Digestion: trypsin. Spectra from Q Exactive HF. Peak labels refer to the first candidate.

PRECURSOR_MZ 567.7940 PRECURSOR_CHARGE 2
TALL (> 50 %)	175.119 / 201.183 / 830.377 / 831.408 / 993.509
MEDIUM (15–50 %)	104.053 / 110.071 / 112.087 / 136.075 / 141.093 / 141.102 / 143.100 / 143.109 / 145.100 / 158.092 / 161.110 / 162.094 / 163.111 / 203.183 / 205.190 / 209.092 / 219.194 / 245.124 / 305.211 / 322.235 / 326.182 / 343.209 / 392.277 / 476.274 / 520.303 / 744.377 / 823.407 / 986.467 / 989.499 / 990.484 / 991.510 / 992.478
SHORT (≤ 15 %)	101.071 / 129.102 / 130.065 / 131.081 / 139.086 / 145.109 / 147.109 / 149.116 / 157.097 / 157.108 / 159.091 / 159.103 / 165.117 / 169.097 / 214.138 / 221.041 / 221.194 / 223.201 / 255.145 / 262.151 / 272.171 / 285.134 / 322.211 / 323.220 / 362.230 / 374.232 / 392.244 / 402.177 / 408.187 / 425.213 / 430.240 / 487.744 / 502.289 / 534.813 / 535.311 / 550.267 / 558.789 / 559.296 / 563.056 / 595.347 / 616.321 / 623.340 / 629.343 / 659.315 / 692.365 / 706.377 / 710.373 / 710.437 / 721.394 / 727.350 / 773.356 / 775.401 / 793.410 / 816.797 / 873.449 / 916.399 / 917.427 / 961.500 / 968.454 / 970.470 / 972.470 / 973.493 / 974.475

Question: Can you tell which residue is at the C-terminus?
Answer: Arginine [R].

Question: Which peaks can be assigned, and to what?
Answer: 175.119 -> y1 | 262.151 -> y2 | 425.213 -> y3 | 659.315 -> y5 | 773.356 -> y6 | 362.230 -> b1 | 476.274 -> b2 | 623.340 -> b3 | 710.373 -> b4 | 873.449 -> b5 | 157.108 -> y1-H2O | 158.092 -> y1-NH3 | 245.124 -> y2-NH3 | 408.187 -> y3-NH3 | 692.365 -> b4-H2O | 595.347 -> a3 | 558.789 -> prec-H2O++ | 112.087 -> immonium R-NH3 | 136.075 -> immonium Y | 305.211 -> tag ion | 559.296 -> prec-H2O++ iso1

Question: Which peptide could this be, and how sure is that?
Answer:
1. (itraq8)-GNFSYSR (confidence 99%)
Likely interfering peptide: (itraq8)-SQWSPAR, 2+, precursor 568.31. Ions: 343.209 -> y3 | 430.240 -> y4 | 520.303 -> b2 | 616.321 -> y5 | 706.377 -> b3 | 744.377 -> y6 | 793.410 -> b4 | 961.500 -> b6